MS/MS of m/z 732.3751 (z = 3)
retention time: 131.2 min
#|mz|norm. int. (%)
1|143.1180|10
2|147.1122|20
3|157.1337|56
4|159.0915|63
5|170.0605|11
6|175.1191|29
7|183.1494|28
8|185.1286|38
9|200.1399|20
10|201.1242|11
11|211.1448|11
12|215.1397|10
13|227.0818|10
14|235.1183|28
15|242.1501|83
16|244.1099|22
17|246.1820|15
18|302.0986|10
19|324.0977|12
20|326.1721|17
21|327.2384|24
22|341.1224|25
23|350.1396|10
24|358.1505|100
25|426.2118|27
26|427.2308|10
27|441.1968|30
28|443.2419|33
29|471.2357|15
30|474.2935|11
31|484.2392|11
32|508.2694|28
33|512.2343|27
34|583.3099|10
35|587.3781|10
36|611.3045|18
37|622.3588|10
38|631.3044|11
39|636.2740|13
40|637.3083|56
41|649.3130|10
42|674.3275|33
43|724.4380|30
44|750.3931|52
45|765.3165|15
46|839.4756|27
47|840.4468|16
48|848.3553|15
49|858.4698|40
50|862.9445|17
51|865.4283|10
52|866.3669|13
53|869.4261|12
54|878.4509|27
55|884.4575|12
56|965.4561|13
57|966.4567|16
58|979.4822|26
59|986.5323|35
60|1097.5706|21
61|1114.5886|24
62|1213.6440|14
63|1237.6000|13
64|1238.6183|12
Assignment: WGNIPLDDAVQFN[+0.9840]HLEVVK
Estimated probability: 99%
Modifications: deamidation on N13; Chemical formula: C101H151N25O30; Precursor mass error: -1.1 ppm; Explained intensity: 42%; Bond coverage: 12 of 18; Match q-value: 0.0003; Precursor neutral mass: 2194.103 Da; Stretches of unproven order: W1-G2, P5-A9, E16-V17
Annotated peaks:
mz,ion
358.1505,b(3)
159.0915,Imm-W
986.5323,y(8)
443.2419,a(4)
441.1968,int. PLDD
724.4380,y(6)
512.2343,int. PLDDA
839.4756,y(7)
341.1224,b(3)-NH3
1114.5886,y(9)
327.2384,y(3)-H2O
244.1099,b(2)
1097.5706,y(9)-NH3
147.1122,y(1)
611.3045,int. PLDDAV
326.1721,int. PLD
862.9445,y(15)++
966.4567,b(17)-H2O++
246.1820,y(2)
471.2357,b(4)
1213.6440,y(10)
474.2935,y(4)
587.3781,y(5)
302.0986,int. DDA

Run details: Source species: Rattus norvegicus. Sample conditions: strain: Sprague-Dawley; material: liver; treatment: none (standard diet alone); dose: 0 mg/kg body weight; medium: standard diet; time: 12 weeks. Protein digestion was performed with trypsin. Spectra from Q Exactive, fragmentation method HCD.